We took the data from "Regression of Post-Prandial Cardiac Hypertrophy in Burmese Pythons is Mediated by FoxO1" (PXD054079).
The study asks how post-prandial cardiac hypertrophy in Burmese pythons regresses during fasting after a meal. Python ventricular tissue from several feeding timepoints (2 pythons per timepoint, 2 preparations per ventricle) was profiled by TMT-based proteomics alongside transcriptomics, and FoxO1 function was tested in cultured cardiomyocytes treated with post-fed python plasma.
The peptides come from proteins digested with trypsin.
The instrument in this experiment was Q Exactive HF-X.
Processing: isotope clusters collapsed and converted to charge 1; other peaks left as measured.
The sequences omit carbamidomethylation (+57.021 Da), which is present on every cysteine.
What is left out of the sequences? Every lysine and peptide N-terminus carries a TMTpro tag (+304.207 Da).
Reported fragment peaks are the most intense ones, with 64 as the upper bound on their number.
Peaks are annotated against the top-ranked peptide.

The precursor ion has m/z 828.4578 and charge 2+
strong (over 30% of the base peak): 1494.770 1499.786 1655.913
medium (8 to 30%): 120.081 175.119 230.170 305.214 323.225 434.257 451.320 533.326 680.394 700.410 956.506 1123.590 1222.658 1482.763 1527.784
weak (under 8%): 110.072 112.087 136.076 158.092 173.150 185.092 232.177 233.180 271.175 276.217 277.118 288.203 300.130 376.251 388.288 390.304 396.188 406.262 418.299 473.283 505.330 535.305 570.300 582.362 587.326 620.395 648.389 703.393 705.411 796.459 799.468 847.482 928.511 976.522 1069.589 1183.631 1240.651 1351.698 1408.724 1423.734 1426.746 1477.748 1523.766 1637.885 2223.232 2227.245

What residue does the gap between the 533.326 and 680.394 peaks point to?
Difference 147.068, in line with phenylalanine (F) (residue mass 147.068).

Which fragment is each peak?
175.119,y1
288.203,y2
473.283,y4
587.326,y5
700.410,y6
976.522,y8
1123.590,y9
1222.658,y10
434.257,b1
533.326,b2
680.394,b3
956.506,b5
1069.589,b6
1183.631,b7
1240.651,b8
158.092,y1-NH3
271.175,y2-NH3
570.300,y5-NH3
1351.698,b9-NH3
406.262,a1
505.330,a2
928.511,a5
1655.913,precursor
300.130,NGQ internal
112.087,immonium R-NH3
120.081,immonium F
305.214,whole tag

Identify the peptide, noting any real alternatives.
  EVFFELNGQLR	confident, 99%

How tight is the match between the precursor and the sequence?
Expected m/z 828.4574; deviation +0.4 ppm.

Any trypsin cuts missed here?
No missed cleavages.